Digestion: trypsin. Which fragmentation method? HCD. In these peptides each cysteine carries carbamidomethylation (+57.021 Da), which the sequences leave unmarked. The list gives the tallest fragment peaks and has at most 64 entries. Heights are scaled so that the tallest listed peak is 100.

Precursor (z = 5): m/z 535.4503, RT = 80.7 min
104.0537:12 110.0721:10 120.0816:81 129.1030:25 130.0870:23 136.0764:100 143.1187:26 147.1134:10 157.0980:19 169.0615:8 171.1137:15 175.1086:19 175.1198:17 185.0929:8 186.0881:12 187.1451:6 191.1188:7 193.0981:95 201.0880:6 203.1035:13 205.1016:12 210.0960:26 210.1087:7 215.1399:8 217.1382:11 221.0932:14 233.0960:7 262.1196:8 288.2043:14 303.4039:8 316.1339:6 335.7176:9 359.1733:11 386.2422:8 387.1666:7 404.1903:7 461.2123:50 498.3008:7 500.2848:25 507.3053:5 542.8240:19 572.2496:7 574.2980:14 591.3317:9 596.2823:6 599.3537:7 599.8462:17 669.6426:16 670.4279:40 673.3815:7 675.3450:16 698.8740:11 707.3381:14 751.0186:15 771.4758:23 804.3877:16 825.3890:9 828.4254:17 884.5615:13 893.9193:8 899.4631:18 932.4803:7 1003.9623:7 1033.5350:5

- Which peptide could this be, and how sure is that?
  GYTTMLGYHDDEEKTKETIGNDR, probability 99%

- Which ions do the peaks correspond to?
  immonium M at 104.0537, immonium H at 110.0721, immonium Y at 136.0764, internal-LG-CO at 143.1187, internal-LG at 171.1137, internal-TT-CO at 175.1086, y1 at 175.1198, internal-TT-H2O at 185.0929, internal-TI-CO at 187.1451, a2 at 193.0981, internal-TT at 203.1035, internal-TM-CO at 205.1016, internal-TI at 215.1399, b2 at 221.0932, internal-TM at 233.0960, y3-NH3 at 387.1666, y3 at 404.1903, y4 at 461.2123, y5 at 574.2980, y15+++ at 596.2823, y17+++ at 669.6426, y6 at 675.3450, y18+++ at 707.3381, y19+++ at 751.0186, y7 at 804.3877, y14++ at 825.3890, y15++ at 893.9193, y8 at 932.4803, y17++ at 1003.9623, y9 at 1033.5350